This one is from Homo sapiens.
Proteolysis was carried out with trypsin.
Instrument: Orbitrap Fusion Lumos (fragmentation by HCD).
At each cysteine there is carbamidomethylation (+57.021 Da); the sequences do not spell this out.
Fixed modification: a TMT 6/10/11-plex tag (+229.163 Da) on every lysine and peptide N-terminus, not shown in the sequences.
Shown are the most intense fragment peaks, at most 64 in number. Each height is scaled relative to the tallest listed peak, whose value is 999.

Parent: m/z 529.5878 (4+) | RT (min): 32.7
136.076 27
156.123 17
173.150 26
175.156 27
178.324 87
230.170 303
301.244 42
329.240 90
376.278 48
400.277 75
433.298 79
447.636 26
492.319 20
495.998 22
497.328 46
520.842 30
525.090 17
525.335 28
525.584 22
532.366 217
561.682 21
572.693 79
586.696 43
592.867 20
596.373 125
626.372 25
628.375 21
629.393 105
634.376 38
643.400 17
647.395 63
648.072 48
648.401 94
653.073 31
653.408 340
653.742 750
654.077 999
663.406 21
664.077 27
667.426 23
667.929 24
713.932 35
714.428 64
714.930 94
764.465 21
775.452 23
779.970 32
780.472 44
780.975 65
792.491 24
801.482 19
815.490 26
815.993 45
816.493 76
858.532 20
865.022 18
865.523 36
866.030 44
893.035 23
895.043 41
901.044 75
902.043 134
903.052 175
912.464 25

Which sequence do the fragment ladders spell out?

The neutral mass calculated from the precursor m/z 529.5878 and charge 4+ is 2114.322 Da.

Reading from the C-terminal end, the y series starts at water plus a proton (19.018):
y1 376.278: +357.260 = K(+229.16)
y2 433.298: +57.020 = G
y3 532.366: +99.068 = V
y4 647.395: +115.029 = D
y5 775.452: +128.057 = Q
How far from the last y ion to MH+? 1339.88 = an open gap

The b-ion series, read from the N-terminus, with a start of 1.007 (one proton):
b1 329.240: +328.233 = V with the terminal +229.16
b2 400.277: +71.037 = A
b3 497.328: +97.051 = P
b4 626.372: +129.044 = E

Given the precursor mass, the b ion at 626.372 and the y ion at 775.452 break bonds that are 714.51 apart: maybe K(+229.16) + K(+229.16)

These singly charged ions give only part of the sequence: VAPE<gap 714.51>QDVGK.

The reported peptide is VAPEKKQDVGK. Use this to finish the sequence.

The gap of 714.51 is K[TMT6plex]K[TMT6plex], calculated 714.516.
Total: 2114.323 Da calculated, 2114.322 Da from the precursor.

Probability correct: 99%
Peak assignments: 230.170 is tag ion, 532.366 is y_3+, 596.373 is y_10+++, 329.240 is b_1+, 572.693 is y_9+++, 433.298 is y_2+, 400.277 is b_2+, 647.395 is y_4+, 376.278 is y_1+, 497.328 is b_3+, 301.244 is a_1+, 525.335 is prec-NH3++++, 447.636 is b_6+++, 626.372 is b_4+, 792.491 is b_8++, 775.452 is y_5+, 525.584 is prec-NH3++++ isotope, 561.682 is b_9+++, 492.319 is b_5++, 858.532 is y_9++, 525.090 is prec-H2O++++